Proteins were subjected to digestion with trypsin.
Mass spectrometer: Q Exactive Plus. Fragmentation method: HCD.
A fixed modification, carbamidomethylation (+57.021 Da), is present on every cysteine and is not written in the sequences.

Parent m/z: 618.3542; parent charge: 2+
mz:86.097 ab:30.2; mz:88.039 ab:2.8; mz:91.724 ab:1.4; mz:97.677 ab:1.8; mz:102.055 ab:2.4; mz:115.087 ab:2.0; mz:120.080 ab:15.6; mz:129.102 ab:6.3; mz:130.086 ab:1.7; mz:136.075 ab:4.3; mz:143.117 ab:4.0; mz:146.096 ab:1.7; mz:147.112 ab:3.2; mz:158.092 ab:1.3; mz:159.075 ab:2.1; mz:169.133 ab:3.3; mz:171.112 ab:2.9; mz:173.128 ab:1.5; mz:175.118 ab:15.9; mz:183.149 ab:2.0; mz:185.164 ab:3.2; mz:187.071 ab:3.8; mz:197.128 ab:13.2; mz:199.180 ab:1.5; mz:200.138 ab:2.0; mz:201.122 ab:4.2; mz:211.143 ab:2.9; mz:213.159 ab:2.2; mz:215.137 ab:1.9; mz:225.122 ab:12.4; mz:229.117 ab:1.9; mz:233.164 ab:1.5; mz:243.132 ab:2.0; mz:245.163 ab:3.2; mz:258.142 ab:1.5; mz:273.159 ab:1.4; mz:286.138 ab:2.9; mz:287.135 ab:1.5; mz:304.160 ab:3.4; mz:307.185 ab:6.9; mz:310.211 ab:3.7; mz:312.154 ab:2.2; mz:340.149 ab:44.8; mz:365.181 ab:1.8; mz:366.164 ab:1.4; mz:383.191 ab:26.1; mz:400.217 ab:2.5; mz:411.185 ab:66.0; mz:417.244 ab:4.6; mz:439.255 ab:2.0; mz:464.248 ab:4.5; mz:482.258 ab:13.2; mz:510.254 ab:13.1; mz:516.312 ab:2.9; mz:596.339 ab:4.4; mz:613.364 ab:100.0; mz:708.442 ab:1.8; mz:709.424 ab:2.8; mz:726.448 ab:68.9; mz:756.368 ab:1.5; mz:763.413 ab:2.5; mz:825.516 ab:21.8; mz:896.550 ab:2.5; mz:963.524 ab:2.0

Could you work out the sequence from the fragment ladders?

The precursor's neutral mass is 1234.694 Da, given m/z 618.3542 and charge 2+.

The y ions, taken from the C-terminus, build up from water plus a proton (19.018):
y1 175.118: +156.100 = R
y2 304.160: +129.042 = E
y3 417.244: +113.084 = L/I
y4 516.312: +99.068 = V
y5 613.364: +97.052 = P
y6 726.448: +113.084 = L/I
y7 825.516: +99.068 = V
y8 896.550: +71.034 = A
MH+ - last y ion: 339.15 = a gap of unknown composition

The b ions, taken from the N-terminus, build up from a proton (1.007):
b? 225.122: +224.115 = a gap of unknown composition
b? 340.149: +115.027 = D
b? 411.185: +71.036 = A
b? 510.254: +99.069 = V

Putting the steps together: (224.115 Da)DAVLPVLER. This is not a full sequence. L is written for L/I.

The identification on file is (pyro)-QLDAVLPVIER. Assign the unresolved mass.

(pyro)-QL weighs 224.116, for the gap of 224.115.
Whole peptide: calculated 1234.692 Da, measured 1234.694.

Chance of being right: 0.99
Fragment ions:
y(5)	613.364
y(6)	726.448
b(4)	411.185
b(3)	340.149
Imm-L/I	86.097
a(4)	383.191
y(7)	825.516
y(1)	175.118
a(5)	482.258
a(2)	197.128
b(5)	510.254
b(2)	225.122
y(5)^2+	307.185
y(3)	417.244
y(5)-NH3	596.339
int LD-CO	201.122
int AV-CO	143.117
int DA	187.071
int VLP	310.211
y(2)	304.160
int VL-CO	185.164
y(4)	516.312
int DAV	286.138
int AV	171.112
int LP	211.143
Imm-D	88.039
y(6)-NH3	709.424
y(8)	896.550
y(3)-NH3	400.217
Imm-E	102.055
a(3)	312.154
int VL	213.159
int DA-CO	159.075
int LP-CO	183.149
int IE	243.132
int PVIE	439.255
int LD	229.117
int IE-CO	215.137
y(6)-H2O	708.442
y(2)-NH3	287.135
y(1)-NH3	158.092